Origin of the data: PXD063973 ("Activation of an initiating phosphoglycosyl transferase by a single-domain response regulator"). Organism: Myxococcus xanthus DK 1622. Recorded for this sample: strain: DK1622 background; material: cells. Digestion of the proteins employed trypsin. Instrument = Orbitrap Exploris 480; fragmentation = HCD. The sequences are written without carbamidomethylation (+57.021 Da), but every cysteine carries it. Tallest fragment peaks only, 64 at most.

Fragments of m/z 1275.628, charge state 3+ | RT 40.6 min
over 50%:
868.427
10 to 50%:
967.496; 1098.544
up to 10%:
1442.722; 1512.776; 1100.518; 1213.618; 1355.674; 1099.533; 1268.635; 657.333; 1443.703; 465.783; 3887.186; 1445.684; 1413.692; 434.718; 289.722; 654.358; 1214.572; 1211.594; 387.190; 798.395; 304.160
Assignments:
304.160  y2
657.333  y6
868.427  y8
434.718  y8(2+)
967.496  y9
1098.544  y10
1268.635  y12
1355.674  y13
1442.722  y14
387.190  b4
1100.518  b11
1213.618  b12
1413.692  b14
1512.776  b15
ID: LSDALAN(+0.98)GDEILSLVAGSAVNQDGASSGLMVPNGPAQER
Confidence in the match: 0.75
Close rivals: something else [0.25]